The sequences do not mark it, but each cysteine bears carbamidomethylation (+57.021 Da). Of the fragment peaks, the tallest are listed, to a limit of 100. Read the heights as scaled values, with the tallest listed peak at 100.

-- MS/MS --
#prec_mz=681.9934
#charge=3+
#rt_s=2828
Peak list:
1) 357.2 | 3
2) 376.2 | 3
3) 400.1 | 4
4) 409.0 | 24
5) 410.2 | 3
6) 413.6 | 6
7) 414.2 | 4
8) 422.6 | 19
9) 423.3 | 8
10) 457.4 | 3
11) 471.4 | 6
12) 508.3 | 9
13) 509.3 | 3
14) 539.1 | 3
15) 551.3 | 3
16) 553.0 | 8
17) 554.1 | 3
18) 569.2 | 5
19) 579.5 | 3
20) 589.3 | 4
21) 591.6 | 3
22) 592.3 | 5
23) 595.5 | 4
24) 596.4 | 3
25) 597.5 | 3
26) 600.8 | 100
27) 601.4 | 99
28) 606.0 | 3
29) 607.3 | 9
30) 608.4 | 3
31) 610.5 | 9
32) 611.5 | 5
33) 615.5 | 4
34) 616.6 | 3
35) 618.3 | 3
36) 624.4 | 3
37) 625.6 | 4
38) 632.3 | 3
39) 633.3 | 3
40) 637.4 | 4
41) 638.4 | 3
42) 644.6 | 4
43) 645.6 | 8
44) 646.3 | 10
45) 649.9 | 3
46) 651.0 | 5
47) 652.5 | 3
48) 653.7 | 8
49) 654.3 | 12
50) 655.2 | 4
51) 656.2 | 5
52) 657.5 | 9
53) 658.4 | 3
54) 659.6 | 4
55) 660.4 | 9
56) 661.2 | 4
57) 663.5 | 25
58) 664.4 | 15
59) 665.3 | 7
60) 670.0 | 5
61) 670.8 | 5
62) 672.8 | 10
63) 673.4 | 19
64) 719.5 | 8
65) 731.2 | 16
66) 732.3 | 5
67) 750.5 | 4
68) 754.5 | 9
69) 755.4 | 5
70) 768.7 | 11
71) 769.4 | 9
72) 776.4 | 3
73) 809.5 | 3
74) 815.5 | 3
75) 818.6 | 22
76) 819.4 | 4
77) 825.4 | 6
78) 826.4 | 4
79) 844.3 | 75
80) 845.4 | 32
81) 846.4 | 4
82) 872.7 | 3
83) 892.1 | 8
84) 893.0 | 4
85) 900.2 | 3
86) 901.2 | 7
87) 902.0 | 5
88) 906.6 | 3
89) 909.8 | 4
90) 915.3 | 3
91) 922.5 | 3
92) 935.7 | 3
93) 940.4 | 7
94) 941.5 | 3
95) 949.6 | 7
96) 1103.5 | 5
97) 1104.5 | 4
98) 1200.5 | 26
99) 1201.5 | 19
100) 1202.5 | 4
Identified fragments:
508.3,y4
607.3,y5 +V
754.5,y6 +F
825.4,y7 +A
940.4,y8 +D
1103.5,y9 +Y
1200.5,y10 +P
600.8,y10++
657.5,y11++ +L
660.4,b6
731.2,b7 +A
844.3,b8 +L
422.6,b8++
553.0,b10++ +PY
610.5,b11++ +D
768.7,b14++ +AFV
818.6,b15++ +V
589.3,y5-H2O
922.5,y8-H2O
509.3,y4 isotope
608.4,y5 isotope
661.2,b6 isotope
732.3,b7 isotope
755.4,y6 isotope
845.4,b8 isotope
1201.5,y10 isotope
Best hit: SGRDEDALPYDAFVVFDK
ID confidence: 0.99
Elemental formula: C92H134N22O31
Backbone bonds with an ion: 10 of 17
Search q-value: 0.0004
Neutral mass: 2042.958 Da
Residues whose order the peaks leave open: S1-D6, F16-K18

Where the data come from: Conditions of this sample: run type: standard; material: synthetic tryptic peptide pool. Acquisition: CID on Orbitrap Fusion ETD. Expect fragment mass errors of up to 0.5 m/z. No biological sample was used; the peptides were synthesised.